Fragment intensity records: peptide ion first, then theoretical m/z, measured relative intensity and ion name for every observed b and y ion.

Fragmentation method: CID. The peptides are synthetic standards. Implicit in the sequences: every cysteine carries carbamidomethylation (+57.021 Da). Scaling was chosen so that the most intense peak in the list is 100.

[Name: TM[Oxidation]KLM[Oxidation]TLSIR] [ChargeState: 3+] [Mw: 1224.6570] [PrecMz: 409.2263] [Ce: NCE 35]
m/z  rel_int [%]  ion
175.1190  5  y1
188.1212  2  y3 2+
244.6632  2  y4 2+
249.0903  28  b2
288.2030  8  y2
295.1870  1  y5 2+
319.1560  5  b5 2+
368.7047  2  y6 2+
369.6799  3  b6 2+
375.2350  74  y3
377.1853  3  b3
425.2468  2  y7 2+
426.2219  6  b7 2+
488.3191  37  y4
489.2943  100  y8 2+
490.2694  10  b4
562.8120  61  y9 2+
589.3668  20  y5
637.3048  2  b5
738.3525  2  b6
849.4863  1  y7

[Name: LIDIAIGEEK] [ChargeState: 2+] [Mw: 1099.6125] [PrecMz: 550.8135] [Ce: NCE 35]
m/z  rel_int [%]  ion
227.1754  19  b2
276.1554  2  y2
342.2024  15  b3
405.1980  4  y3
455.2864  10  b4
462.2195  24  y4
526.3235  15  b5
575.3035  19  y5
639.4076  16  b6
646.3406  30  y6
696.4291  4  b7
759.4247  12  y7
825.4716  3  b8
874.4517  100  y8
954.5142  2  b9
987.5357  2  y9

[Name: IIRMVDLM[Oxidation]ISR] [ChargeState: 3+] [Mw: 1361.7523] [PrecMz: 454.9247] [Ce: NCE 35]
m/z  rel_int [%]  ion
175.1190  5  y1
188.1212  1  y3 2+
227.1754  9  b2
257.6621  1  b4 2+
261.6389  16  y4 2+
262.1510  35  y2
307.1964  6  b5 2+
318.1809  39  y5 2+
364.7098  19  b6 2+
375.2350  100  y3
375.6944  26  y6 2+
383.2765  9  b3
421.2519  36  b7 2+
425.2286  8  y7 2+
490.7488  3  y8 2+
494.7696  30  b8 2+
514.3170  5  b4
522.2704  64  y4
551.3116  17  b9 2+
568.7994  61  y9 2+
594.8276  6  b10 2+
613.3854  11  b5
625.3414  31  y10 2+
635.3545  9  y5
728.4124  45  b6
750.3815  11  y6
841.4964  15  b7
988.5318  6  b8

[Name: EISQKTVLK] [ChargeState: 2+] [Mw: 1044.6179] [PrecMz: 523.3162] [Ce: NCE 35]
m/z  rel_int [%]  ion
243.1339  10  b2
260.1969  20  y2
359.2653  10  y3
402.2529  90  y7 2+
458.7949  60  y8 2+
460.3130  40  y4
588.4079  30  y5
716.4665  10  y6
786.4356  10  b7
803.4985  100  y7
899.5197  20  b8

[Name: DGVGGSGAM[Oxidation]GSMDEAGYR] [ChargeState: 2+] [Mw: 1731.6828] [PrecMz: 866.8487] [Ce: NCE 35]
m/z  rel_int [%]  ion
272.1241  1  b3
329.1456  2  b4
338.1823  7  y2
386.1670  3  b5
395.2037  41  y3
466.2408  36  y4
473.1991  7  b6
530.2205  2  b7
566.7235  6  y10 2+
595.2834  33  y5
601.2576  8  b8
602.2421  4  y11 2+
630.7528  5  y12 2+
674.2688  11  y13 2+
702.7795  35  y14 2+
710.3104  42  y6
731.2903  100  y15 2+
748.2930  16  b9
780.8245  28  y16 2+
805.3145  5  b10
809.3352  21  y17 2+
841.3509  34  y7
892.3465  4  b11
928.3829  21  y8
985.4044  99  y9
1023.3870  8  b12
1132.4398  73  y10
1138.4139  17  b13
1203.4769  22  y11
1260.4983  58  y12
1267.4565  14  b14
1338.4937  19  b15
1347.5304  17  y13
1395.5151  5  b16
1404.5519  12  y14
1461.5734  18  y15
1558.5785  10  b17

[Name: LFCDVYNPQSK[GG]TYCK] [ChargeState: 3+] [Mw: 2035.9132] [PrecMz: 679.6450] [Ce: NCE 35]
m/z  rel_int [%]  ion
261.1598  14  b2
307.1435  3  y2
421.1904  9  b3
450.7158  4  y6 2+
470.2068  5  y3
514.7451  1  y7 2+
536.2173  5  b4
563.2715  53  y8 2+
571.2545  7  y4
620.2930  10  y9 2+
635.2858  13  b5
701.8246  21  y10 2+
751.3588  14  y11 2+
784.3641  9  b12 2+
798.3491  7  b6
808.8723  35  y12 2+
813.3923  4  y5
888.8876  100  y13 2+
900.4244  9  y6
912.3920  9  b7
945.9111  1  b14 2+
962.4218  17  y14 2+
1125.5358  8  y8
1239.5786  2  y9

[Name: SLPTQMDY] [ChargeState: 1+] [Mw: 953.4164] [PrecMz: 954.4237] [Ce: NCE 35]
m/z  rel_int [%]  ion
527.2824  3  b5
556.2072  2  y4
658.3229  6  b6
754.3076  100  y6
773.3498  8  b7

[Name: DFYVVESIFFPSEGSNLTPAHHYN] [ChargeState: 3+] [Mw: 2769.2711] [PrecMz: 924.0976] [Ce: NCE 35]
m/z  rel_int [%]  ion
426.1660  10  b3
525.2344  13  b4
605.7836  1  y11 2+
624.3028  9  b5
713.8209  2  y13 2+
738.3318  6  y6
753.3454  10  b6
762.3473  53  y14 2+
835.8815  100  y15 2+
839.3795  4  y7
840.3774  8  b7
952.4636  1  y8
953.4615  8  b8
1009.4738  43  y18 2+
1066.5065  5  y9
1073.9951  60  y19 2+
1100.5299  18  b9
1123.5293  76  y20 2+
1169.5549  2  b21 2+
1173.0635  31  y21 2+
1210.5599  1  y11
1247.5983  8  b10
1254.5951  14  y22 2+
1319.6161  1  b23 2+
1523.6874  1  y14

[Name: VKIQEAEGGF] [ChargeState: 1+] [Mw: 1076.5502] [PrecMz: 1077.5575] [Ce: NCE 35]
m/z  rel_int [%]  ion
341.2547  2  b3
409.1718  4  y4
469.3133  10  b4
480.2089  9  y5
598.3559  37  b5
609.2515  8  y6
669.3930  35  b6
737.3101  23  y7
798.4356  100  b7
850.3941  24  y8
855.4570  51  b8
912.4785  80  b9
978.4891  9  y9

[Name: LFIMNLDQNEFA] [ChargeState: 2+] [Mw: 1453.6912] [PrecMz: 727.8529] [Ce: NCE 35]
m/z  rel_int [%]  ion
237.1234  9  y2
261.1598  22  b2
366.1660  3  y3
374.2438  33  b3
480.2089  23  y4
505.2843  23  b4
608.2675  10  y5
619.3272  16  b5
732.4113  4  b6
836.3785  29  y7
847.4382  15  b7
950.4214  16  y8
975.4968  23  b8
1081.4619  16  y9
1218.5823  100  b10

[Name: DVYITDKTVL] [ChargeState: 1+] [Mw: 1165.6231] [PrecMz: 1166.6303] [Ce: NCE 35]
m/z  rel_int [%]  ion
378.1660  12  b3
460.3130  8  y4
491.2500  16  b4
575.3399  6  y5
592.2977  14  b5
676.3876  9  y6
707.3246  14  b6
789.4716  5  y7
835.4196  19  b7
936.4673  100  b8
952.5350  8  y8
1035.5356  95  b9
1051.6034  9  y9

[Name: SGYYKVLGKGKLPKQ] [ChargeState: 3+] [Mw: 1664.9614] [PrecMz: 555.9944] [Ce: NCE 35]
m/z  rel_int [%]  ion
186.6157  2  y3 2+
275.1714  3  y2
300.1448  2  b5 2+
308.1241  9  b3
335.7159  6  y6 2+
372.2242  12  y3
399.7634  3  y7 2+
406.2211  2  b7 2+
428.2742  13  y8 2+
434.7318  2  b8 2+
471.1874  6  b4
484.8162  15  y9 2+
485.3082  16  y4
527.2900  24  b10 2+
534.3504  23  y10 2+
591.3375  13  b11 2+
598.3979  29  y11 2+
599.2824  5  b5
613.4032  5  y5
647.8795  12  b12 2+
670.4246  36  y6
679.9296  59  y12 2+
696.4059  12  b13 2+
698.3508  11  b6
760.4534  100  b14 2+
761.4612  44  y13 2+
789.9719  6  y14 2+
798.5196  3  y7
811.4349  11  b7
855.5411  5  y8
868.4564  6  b8
968.6251  1  y9
996.5513  6  b9
1294.7518  8  b12